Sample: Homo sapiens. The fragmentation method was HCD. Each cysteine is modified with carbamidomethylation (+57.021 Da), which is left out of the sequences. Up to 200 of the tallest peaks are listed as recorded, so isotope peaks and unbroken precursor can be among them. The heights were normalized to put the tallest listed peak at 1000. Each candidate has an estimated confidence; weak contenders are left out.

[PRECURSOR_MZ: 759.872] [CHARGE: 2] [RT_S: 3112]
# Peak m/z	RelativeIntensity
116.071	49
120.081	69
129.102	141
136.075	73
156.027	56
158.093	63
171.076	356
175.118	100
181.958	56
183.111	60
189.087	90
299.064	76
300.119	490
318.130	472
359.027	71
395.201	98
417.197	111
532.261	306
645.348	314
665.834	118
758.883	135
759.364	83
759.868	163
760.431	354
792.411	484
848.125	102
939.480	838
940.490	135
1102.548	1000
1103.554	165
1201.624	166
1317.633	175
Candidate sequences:
1. STEVYFFLHYGR (confidence 0.99)
PTMs: none; Calculated mass: 1517.7303 Da; Organism: Homo sapiens; Neutral mass: 1517.729 Da; Order not shown by the fragments: S1-T2, Y10-G11
Peaks accounted for: 120.081 is F immonium; 136.075 is Y immonium; 158.093 is y1-NH3; 171.076 is b2-H2O; 175.118 is y1; 189.087 is b2; 300.119 is b3-H2O; 318.130 is b3; 395.201 is y3; 417.197 is b4; 532.261 is y4; 645.348 is y5; 665.834 is y10++; 759.868 is precursor++; 792.411 is y6; 939.480 is y7; 940.490 is y7 13C; 1102.548 is y8; 1103.554 is y8 13C; 1201.624 is y9